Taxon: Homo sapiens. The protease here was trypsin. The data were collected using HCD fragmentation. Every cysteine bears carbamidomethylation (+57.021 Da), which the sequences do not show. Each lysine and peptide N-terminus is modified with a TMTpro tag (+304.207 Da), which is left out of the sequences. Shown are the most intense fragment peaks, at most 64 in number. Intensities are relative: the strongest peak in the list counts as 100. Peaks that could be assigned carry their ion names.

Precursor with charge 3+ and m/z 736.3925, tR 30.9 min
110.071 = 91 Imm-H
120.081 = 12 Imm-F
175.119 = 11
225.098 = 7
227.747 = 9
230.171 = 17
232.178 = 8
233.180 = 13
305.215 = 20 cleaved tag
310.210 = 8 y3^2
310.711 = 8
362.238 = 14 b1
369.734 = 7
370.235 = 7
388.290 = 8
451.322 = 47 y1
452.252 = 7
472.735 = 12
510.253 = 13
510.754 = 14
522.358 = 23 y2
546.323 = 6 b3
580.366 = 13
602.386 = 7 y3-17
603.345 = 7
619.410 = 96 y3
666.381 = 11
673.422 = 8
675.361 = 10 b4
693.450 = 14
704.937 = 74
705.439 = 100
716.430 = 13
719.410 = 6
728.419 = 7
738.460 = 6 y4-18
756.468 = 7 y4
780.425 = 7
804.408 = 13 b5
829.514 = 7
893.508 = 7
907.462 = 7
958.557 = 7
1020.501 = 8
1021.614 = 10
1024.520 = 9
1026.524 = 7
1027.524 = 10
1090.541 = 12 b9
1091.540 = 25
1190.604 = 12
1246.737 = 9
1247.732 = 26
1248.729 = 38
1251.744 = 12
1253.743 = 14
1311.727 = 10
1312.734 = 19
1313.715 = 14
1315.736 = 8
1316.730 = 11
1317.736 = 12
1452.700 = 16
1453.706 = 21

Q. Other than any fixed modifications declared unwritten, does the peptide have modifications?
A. Negative.

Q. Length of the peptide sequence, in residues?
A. Length: 16 residues.

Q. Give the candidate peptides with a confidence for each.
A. GPSEETGGAVFDHPAK
Confidence: 0.99